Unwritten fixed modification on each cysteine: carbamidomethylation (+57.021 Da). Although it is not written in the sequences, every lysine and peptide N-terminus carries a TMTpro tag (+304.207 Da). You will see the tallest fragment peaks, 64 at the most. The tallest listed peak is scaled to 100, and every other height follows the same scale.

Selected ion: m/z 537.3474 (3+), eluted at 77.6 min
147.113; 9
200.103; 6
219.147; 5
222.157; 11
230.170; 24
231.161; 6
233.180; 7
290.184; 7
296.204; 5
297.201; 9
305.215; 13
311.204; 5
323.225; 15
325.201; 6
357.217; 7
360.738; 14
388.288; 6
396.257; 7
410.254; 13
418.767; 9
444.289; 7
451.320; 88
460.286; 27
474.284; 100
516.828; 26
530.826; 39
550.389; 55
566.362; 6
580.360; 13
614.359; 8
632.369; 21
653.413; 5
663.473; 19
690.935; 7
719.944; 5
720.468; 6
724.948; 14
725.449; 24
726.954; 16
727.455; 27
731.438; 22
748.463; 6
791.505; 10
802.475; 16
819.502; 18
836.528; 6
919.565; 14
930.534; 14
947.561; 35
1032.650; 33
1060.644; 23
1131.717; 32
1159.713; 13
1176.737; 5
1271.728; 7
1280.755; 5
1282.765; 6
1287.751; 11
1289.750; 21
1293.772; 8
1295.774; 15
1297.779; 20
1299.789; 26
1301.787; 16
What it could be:
1. RSTVAQLVK - 99%
PTMs: only the fixed ones; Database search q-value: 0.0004; From protein: ATP synthase F(1) complex subunit alpha, mitochondrial (Atp5f1a, Q03265); Residues: 253-261; Protein's organism: Mus musculus; Observed mass: 1609.020 Da
Identified fragments:
internal AQ	200.103
b(1)++	231.161
intact tag	305.215
b(3)++	325.201
b(5)++	410.254
y(1)+	451.320
b(6)++	474.284
b(7)++	530.826
y(2)+	550.389
y(8)-H2O++	566.362
b(8)++	580.360
b(3)-NH3+	632.369
y(3)+	663.473
a(4)+	720.468
b(4)-NH3+	731.438
b(4)+	748.463
a(5)+	791.505
b(5)-NH3+	802.475
b(5)+	819.502
a(6)+	919.565
b(6)-NH3+	930.534
b(6)+	947.561
a(7)+	1032.650
b(7)+	1060.644
y(8)-H2O+	1131.717
b(8)+	1159.713

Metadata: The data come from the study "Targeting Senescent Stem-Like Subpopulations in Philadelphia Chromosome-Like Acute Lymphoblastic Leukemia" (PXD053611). The biological material was derived from Mus musculus. Experimental condition: run type: fraction series; material: leukemia cells from xenograft; health: CRLF2-rearranged Ph-like B-cell acute lymphoblastic leukemia; treatment: ruxolitinib in vivo; extract: TiO2 phosphopeptide enrichment; mixed channels: ruxolitinib 0, 3, 7, 28, 56 days in two xenograft models; fraction: 19. Protein digestion was performed with trypsin. How were the spectra acquired? On Q Exactive HF, using HCD.